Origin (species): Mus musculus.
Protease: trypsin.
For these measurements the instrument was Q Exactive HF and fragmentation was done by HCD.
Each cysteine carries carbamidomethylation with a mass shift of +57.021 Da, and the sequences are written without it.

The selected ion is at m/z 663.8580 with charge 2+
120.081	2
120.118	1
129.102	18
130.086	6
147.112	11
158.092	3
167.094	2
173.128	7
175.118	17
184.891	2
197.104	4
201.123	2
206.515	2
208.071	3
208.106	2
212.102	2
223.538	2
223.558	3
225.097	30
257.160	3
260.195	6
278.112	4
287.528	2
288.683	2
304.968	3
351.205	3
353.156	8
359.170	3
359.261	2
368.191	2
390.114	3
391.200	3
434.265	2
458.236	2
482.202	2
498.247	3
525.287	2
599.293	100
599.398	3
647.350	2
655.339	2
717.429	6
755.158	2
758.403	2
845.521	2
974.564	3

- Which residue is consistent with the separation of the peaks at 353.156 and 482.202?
  That is a gap of 129.046, so it matches glutamate (E) (residue mass 129.043).

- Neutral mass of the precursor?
  A neutral mass of 1325.701 Da follows from (m/z − 1.00728) × 2.

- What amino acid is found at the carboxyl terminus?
  K = lysine.

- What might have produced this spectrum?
  SHQEKPNFVIK [99%]

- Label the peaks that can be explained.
  120.081 -> immonium F, 129.102 -> y1-18, 130.086 -> y1-17, 147.112 -> y1, 197.104 -> a2, 225.097 -> b2, 260.195 -> y2, 353.156 -> b3, 359.170 -> internal PNF, 359.261 -> y3, 458.236 -> internal PNFV, 482.202 -> b4, 655.339 -> precursor-17^2+, 717.429 -> y6, 845.521 -> y7, 974.564 -> y8

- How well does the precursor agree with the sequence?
  theoretical_mz=663.8619; error=-5.8 ppm.

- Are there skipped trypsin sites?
  No missed sites.

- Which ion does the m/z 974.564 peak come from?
  At m/z 974.564 the ion is y8, which denotes the last 8 residues (EKPNFVIK), charge 1+.

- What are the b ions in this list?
  b2, b3 and b4.